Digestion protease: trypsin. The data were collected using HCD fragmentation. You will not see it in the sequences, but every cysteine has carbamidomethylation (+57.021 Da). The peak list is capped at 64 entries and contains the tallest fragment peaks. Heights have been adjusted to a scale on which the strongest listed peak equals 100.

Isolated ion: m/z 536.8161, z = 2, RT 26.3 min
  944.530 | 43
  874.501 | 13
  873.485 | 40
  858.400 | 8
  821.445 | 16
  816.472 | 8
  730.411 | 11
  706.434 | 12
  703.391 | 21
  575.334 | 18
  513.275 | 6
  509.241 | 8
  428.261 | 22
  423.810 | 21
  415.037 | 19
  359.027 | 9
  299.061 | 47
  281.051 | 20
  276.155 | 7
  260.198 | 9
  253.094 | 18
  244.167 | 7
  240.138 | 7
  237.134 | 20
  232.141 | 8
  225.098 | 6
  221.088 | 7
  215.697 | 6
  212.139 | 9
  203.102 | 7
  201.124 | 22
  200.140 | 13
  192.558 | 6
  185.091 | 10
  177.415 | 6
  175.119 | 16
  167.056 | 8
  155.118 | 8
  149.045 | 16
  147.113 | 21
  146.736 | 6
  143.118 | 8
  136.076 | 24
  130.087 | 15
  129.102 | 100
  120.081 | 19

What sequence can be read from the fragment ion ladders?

The neutral mass of the precursor (m/z 536.8161, 2+) is 1071.618 Da.

y series from the C-terminal end, starting value H2O + H+ (19.018):
y1 175.119: +156.101 = R
y2 232.141: +57.022 = G
y4 428.261: +196.120 = maybe P + V; order not shown
y5 575.334: +147.073 = F
y6 703.391: +128.057 = Q
y7 816.472: +113.081 = L/I
y8 873.485: +57.013 = G
y9 944.530: +71.045 = A
Remainder from the last y ion to MH+: 128.09 = K

Combined: KAGLQF[196.120 Da]GR. These steps give only the mass of each gap. Read L as L or I.

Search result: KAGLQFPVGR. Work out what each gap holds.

Gap 196.120 -> PV (196.121)
Total: 1071.619 Da calculated, 1071.618 Da from the precursor.

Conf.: 99%
What each peak is: 175.119 = y1 | 232.141 = y2 | 428.261 = y4 | 575.334 = y5 | 703.391 = y6 | 816.472 = y7 | 873.485 = y8 | 944.530 = y9 | 200.140 = b2 | 240.138 = b3-NH3 | 120.081 = Imm-F